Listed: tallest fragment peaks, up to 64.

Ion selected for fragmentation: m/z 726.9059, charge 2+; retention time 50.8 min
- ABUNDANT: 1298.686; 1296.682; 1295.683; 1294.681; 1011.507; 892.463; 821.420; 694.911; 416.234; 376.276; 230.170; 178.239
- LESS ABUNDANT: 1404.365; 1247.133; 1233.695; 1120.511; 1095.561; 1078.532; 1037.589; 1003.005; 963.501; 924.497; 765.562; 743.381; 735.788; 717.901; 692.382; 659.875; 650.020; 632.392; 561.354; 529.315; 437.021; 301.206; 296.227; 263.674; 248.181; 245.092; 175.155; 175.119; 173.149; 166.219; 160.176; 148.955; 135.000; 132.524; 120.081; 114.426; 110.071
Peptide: [+229.1629]-ADLYEAANK[+229.1629]
Certainty: 0.99
Chemical formula: C59[13C]8H107N13[15N]2O20; Precursor error: -3.7 ppm; Bonds covered: 8 of 8; Protein: Prostaglandin E synthase 2 (PTGES2, A0ABI7YMH3); Taxon: Felis catus; Order not fixed by the main ion series: none
Annotated peaks:
- tag ion, 230.170
- b1, 301.206
- y1, 376.276
- b2, 416.234
- b3, 529.315
- y3, 561.354
- y4, 632.392
- b4, 692.382
- precursor-H2O++, 717.901
- b5, 821.420
- b6, 892.463
- y6, 924.497
- b7, 963.501
- y7, 1037.589

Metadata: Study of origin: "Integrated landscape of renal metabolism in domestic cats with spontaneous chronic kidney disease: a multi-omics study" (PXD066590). Sample: Felis catus. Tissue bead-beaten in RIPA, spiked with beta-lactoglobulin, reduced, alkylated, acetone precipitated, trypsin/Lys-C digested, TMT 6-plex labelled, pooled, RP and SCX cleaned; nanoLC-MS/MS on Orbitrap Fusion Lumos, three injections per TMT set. Experimental condition: material: kidney medulla. The peptides result from digestion with trypsin. The spectra were recorded on Orbitrap Fusion Lumos.